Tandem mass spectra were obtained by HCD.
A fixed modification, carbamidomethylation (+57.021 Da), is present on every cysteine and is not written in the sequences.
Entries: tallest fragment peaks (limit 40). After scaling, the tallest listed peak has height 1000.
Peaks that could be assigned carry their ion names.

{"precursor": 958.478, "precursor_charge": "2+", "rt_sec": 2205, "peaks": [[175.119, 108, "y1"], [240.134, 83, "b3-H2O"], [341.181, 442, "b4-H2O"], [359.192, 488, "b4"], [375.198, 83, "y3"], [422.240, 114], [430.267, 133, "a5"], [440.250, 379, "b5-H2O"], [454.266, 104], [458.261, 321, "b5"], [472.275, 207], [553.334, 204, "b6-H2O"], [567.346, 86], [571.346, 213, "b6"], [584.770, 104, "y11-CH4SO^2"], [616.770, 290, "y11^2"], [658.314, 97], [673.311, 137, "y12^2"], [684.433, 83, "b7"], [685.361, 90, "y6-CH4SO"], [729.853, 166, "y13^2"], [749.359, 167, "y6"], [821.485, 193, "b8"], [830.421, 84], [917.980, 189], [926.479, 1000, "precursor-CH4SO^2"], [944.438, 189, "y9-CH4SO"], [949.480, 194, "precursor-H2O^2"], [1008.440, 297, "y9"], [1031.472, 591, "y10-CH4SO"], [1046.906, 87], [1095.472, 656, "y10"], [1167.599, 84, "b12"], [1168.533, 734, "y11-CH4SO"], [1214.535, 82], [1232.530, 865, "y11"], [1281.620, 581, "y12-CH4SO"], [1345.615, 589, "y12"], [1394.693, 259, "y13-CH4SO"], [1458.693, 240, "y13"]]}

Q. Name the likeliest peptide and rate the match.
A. VSATVILHSGSDM[Oxidation]VQAER, 99%

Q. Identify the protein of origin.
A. Complement C3 (C3, P01024), residues 326 to 343.

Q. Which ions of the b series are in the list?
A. b4, b5, b6, b7, b8 and b12.